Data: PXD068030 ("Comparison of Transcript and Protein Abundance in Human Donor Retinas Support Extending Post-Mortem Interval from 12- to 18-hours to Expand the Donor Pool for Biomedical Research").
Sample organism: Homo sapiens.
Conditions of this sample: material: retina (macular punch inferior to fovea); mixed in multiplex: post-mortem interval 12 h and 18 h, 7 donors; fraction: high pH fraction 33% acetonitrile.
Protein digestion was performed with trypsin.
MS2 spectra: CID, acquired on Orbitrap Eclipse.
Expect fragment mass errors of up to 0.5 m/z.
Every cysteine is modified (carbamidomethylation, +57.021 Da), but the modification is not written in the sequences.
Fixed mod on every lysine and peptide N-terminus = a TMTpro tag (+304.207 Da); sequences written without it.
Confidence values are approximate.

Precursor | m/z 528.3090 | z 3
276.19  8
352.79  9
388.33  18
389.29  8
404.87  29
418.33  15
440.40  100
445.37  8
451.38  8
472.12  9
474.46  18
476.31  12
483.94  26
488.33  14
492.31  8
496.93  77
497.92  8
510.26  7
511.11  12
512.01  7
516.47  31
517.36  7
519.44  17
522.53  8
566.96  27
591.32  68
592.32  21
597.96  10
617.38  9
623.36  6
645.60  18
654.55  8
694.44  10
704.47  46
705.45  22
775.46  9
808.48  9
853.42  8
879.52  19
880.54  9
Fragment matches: y2+ +TR = 276.19, y3+ +L = 389.29, y4+ +S = 476.31, y5+ +D = 591.32, y6+ +I = 704.47, y6++ = 352.79, y7+ +A = 775.46, y7++ = 388.33, y8++ +N = 445.37, b1+ +I = 418.33, b3+ +IY = 694.44, b4+ +N = 808.48, b5+ +A = 879.52, b5++ = 440.40, b6++ +I = 496.93, b8++ +DS = 597.96, b9++ +L = 654.55, b9-H2O++ = 645.60, precursor-H2O+++ = 522.53, y5+ 13C = 592.32, y6+ 13C = 705.45, b5+ 13C = 880.54
Potential peptides:
* IIYNAIDSLTR, 99%
Mods: only the fixed ones | Error: +0.0 ppm | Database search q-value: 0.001 | Protein: Guanine nucleotide-binding protein G(z) subunit alpha (GNAZ, P19086) | Position in protein: 73-83 | Species: Homo sapiens | Neutral mass: 1581.905 Da | Termini: one end was not made by the enzyme | Order not shown by the fragments: I2-Y3, T10-R11